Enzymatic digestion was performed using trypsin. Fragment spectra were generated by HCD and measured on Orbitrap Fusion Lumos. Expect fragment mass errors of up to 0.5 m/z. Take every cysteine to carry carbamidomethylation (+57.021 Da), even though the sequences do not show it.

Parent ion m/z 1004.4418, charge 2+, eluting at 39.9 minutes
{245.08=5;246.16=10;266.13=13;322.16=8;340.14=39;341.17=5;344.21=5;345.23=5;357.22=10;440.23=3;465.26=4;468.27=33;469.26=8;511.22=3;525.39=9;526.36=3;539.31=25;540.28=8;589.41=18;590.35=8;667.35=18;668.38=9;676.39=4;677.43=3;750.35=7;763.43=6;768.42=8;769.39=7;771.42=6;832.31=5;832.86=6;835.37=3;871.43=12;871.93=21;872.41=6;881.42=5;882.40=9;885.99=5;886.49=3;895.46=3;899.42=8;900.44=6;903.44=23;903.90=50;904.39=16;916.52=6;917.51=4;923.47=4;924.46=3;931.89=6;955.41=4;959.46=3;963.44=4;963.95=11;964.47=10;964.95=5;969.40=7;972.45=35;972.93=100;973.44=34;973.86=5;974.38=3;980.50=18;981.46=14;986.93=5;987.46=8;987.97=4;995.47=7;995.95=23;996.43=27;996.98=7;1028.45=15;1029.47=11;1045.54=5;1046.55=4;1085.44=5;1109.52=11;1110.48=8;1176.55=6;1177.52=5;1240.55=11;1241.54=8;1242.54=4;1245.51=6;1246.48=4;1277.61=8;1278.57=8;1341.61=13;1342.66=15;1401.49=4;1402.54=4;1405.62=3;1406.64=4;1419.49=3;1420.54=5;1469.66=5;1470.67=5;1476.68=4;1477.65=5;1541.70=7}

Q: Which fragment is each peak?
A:
y2 +VK 246.16
y5 +PM[Oxidation]V 589.41
y6 +S 676.39
y7 +S 763.43
y8 +C 923.47
y9 +G 980.50
y10 +E 1109.52
y11 +M 1240.55
y12 +T 1341.61
y13 +Q 1469.66
y16^2 +HQA 903.90
b3 +AMH 340.14
b4 +Q 468.27
b5 +A 539.31
b6 +Q 667.35
b7 +T 768.42
b8 +M 899.42
b9 +E 1028.45
b10 +G 1085.44
b11 +C 1245.51
b13 +SS 1419.49
y9-17 963.44
b3-18 322.16
b7-18 750.35
b8-18 881.42
b8-17 882.40
b13-18 1401.49
a4 440.23
a5 511.22
a8 871.43
parent-18^2 995.47
b4 M+1 469.26
b5 M+1 540.28
y5 M+1 590.35
b6 M+1 668.38
y9 M+1 981.46
b9 M+1 1029.47
y10 M+1 1110.48
y11 M+1 1241.54
b11 M+1 1246.48
y13 M+1 1470.67

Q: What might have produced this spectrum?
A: AMHQAQTMEGCSSPM[Oxidation]VVK
Assignment confidence: very high, 99%
Could also be: none found

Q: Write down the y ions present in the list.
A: y2, y5, y6, y7, y8, y9, y10, y11, y12, y13 and y16.

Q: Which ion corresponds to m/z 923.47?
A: Ion y8 is the peak at m/z 923.47: the last 8 residues (CSSPMVVK), charge 1+.

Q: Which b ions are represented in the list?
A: b3, b4, b5, b6, b7, b8, b9, b10, b11 and b13.

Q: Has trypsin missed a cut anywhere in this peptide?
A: None present.